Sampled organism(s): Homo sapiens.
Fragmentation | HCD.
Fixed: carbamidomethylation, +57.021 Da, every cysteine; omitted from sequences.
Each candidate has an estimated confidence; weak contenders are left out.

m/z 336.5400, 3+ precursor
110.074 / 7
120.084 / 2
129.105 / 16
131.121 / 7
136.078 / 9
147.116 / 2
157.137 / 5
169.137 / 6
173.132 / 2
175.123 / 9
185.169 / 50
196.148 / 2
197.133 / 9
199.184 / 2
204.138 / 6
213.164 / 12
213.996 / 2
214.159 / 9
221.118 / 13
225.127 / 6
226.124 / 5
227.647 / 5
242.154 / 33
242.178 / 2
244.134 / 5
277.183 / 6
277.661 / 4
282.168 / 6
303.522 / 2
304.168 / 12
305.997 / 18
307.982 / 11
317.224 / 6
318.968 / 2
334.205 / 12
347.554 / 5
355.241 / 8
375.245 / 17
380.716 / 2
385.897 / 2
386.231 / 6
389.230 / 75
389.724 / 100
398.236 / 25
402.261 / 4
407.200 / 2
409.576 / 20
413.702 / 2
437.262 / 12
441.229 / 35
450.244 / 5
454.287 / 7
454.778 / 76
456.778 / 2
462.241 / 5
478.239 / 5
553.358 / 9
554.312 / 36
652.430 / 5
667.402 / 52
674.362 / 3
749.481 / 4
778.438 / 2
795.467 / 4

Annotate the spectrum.
175.123 [y1 +R]; 304.168 [y2 +E]; 441.229 [y3 +H]; 221.118 [y3^2+]; 554.312 [y4 +I]; 277.661 [y4^2+]; 667.402 [y5 +L]; 334.205 [y5^2+]; 795.467 [y6 +Q]; 398.236 [y6^2+]; 454.778 [y7^2+ +L]; 303.522 [y7^3+]; 213.164 [b2 +VL]; 778.438 [y6-NH3]; 389.230 [y6-H2O^2+]; 389.724 [y6-NH3^2+]; 185.169 [a2]; 355.241 [internal-LQL]; 110.074 [imm(H)]

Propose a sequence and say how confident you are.
1. VLQLIHER (0.99)